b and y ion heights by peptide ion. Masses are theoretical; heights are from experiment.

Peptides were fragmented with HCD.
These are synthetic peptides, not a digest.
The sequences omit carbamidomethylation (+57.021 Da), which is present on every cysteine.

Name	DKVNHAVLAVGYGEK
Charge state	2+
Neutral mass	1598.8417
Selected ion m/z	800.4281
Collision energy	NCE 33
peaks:
147.113 ... 100 y1 | 244.129 ... 36 b2 | 333.177 ... 62 y3 | 343.198 ... 34 b3
496.240 ... 41 y4 | 553.262 ... 91 y5 | 652.330 ... 51 y6 | 665.337 ... 40 b6
764.405 ... 36 b7 | 935.520 ... 62 y9 | 1006.557 ... 53 y10 | 1143.616 ... 31 y11

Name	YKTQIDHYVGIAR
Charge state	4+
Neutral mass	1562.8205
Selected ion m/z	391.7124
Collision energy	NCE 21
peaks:
123.582 ... 1 y2²⁺ | 175.119 ... 9 y1 | 180.124 ... 5 y3²⁺ | 208.634 ... 1 y4²⁺
246.156 ... 87 y2 | 258.169 ... 3 y5²⁺ | 292.166 ... 9 b2 | 339.700 ... 2 y6²⁺
350.507 ... 12 b8³⁺ | 359.240 ... 19 y3 | 383.529 ... 2 b9³⁺ | 393.213 ... 2 b3
402.536 ... 3 b10³⁺ | 408.230 ... 7 y7²⁺ | 416.262 ... 100 y4 | 424.895 ... 4 y11³⁺
443.725 ... 50 b7²⁺ | 465.743 ... 31 y8²⁺ | 467.593 ... 71 y12³⁺ | 515.330 ... 22 y5
521.272 ... 6 b4 | 522.285 ... 29 y9²⁺ | 525.256 ... 31 b8²⁺ | 574.790 ... 6 b9²⁺
603.301 ... 42 b10²⁺ | 636.838 ... 7 y11²⁺ | 678.393 ... 8 y6 | 749.383 ... 4 b6
886.442 ... 8 b7

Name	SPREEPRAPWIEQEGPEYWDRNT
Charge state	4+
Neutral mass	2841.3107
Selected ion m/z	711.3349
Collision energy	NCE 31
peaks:
120.066 ... 8 y1 | 185.092 ... 1 b2 | 234.108 ... 3 y2 | 253.122 ... 2 y4²⁺
341.193 ... 1 b3 | 346.162 ... 4 y5²⁺ | 390.210 ... 19 y3 | 402.872 ... 3 b10³⁺
426.720 ... 3 b7²⁺ | 427.693 ... 6 y6²⁺ | 440.567 ... 1 b11³⁺ | 462.238 ... 2 b8²⁺
470.236 ... 1 b4 | 483.581 ... 4 b12³⁺ | 505.237 ... 42 y4 | 510.765 ... 1 b9²⁺
526.267 ... 1 b13³⁺ | 540.741 ... 45 y8²⁺ | 569.252 ... 12 y9²⁺ | 588.288 ... 1 b15³⁺
599.278 ... 17 b5 | 603.804 ... 49 b10²⁺ | 660.346 ... 83 b11²⁺ | 691.316 ... 80 y5
724.868 ... 94 b12²⁺ | 780.034 ... 1 b19³⁺ | 788.897 ... 55 b13²⁺ | 852.432 ... 2 b7
853.418 ... 62 b14²⁺ | 854.379 ... 69 y6 | 870.410 ... 4 b21³⁺ | 881.929 ... 100 b15²⁺
908.425 ... 4 b22³⁺ | 983.422 ... 15 y7 | 994.977 ... 35 b17²⁺ | 1076.508 ... 8 b18²⁺
1080.474 ... 21 y8 | 1137.496 ... 16 y9 | 1266.539 ... 5 y10

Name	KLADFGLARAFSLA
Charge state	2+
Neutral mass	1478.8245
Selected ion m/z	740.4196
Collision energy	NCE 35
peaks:
203.139 ... 8 y2 | 242.186 ... 16 b2 | 290.171 ... 2 y3 | 313.223 ... 16 b3
428.250 ... 24 b4 | 437.239 ... 1 y4 | 486.785 ... 4 b9²⁺ | 522.303 ... 2 b10²⁺
575.319 ... 6 b5 | 595.838 ... 7 b11²⁺ | 632.340 ... 2 b6 | 639.354 ... 15 b12²⁺
664.378 ... 8 y6 | 695.896 ... 9 b13²⁺ | 735.415 ... 22 y7 | 745.424 ... 3 b7
816.461 ... 4 b8 | 848.499 ... 12 y8 | 905.520 ... 65 y9 | 972.562 ... 2 b9
1043.600 ... 2 b10 | 1052.589 ... 84 y10 | 1167.616 ... 52 y11 | 1190.668 ... 3 b11
1238.653 ... 100 y12 | 1277.700 ... 2 b12 | 1351.737 ... 42 y13

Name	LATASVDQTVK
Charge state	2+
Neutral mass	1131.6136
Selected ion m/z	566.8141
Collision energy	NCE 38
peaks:
147.113 ... 84 y1 | 185.128 ... 98 b2 | 246.181 ... 14 y2 | 286.176 ... 20 b3
347.229 ... 35 y3 | 475.287 ... 23 y4 | 510.272 ... 12 y10²⁺ | 590.314 ... 45 y5
689.383 ... 28 y6 | 776.415 ... 100 y7 | 847.452 ... 38 y8 | 948.500 ... 44 y9
1019.537 ... 14 y10

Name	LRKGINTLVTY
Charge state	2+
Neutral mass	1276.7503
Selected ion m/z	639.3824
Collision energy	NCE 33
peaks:
182.081 ... 49 y1 | 270.192 ... 8 b2 | 283.129 ... 100 y2 | 341.722 ... 4 b6²⁺
382.197 ... 5 y3 | 392.245 ... 18 b7²⁺ | 398.287 ... 3 b3 | 448.787 ... 46 b8²⁺
455.309 ... 3 b4 | 498.322 ... 25 b9²⁺ | 548.846 ... 10 b10²⁺ | 568.393 ... 12 b5
682.436 ... 23 b6 | 783.484 ... 30 b7 | 896.568 ... 60 b8 | 995.636 ... 75 b9
1096.684 ... 4 b10

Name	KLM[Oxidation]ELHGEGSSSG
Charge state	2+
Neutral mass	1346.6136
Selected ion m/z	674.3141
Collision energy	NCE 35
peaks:
163.071 ... 100 y2 | 242.186 ... 27 b2 | 250.103 ... 36 y3 | 337.135 ... 5 y4
384.707 ... 39 b6²⁺ | 389.222 ... 12 b3 | 394.157 ... 14 y5 | 413.218 ... 45 b7²⁺
477.739 ... 63 b8²⁺ | 506.250 ... 69 b9²⁺ | 518.264 ... 32 b4 | 549.766 ... 45 b10²⁺
580.221 ... 26 y7 | 593.282 ... 15 b11²⁺ | 631.348 ... 30 b5 | 636.798 ... 7 b12²⁺
717.280 ... 53 y8 | 768.407 ... 41 b6 | 825.429 ... 8 b7 | 830.364 ... 14 y9
954.471 ... 13 b8 | 959.406 ... 9 y10 | 1011.493 ... 8 b9 | 1098.525 ... 6 b10
1106.442 ... 12 y11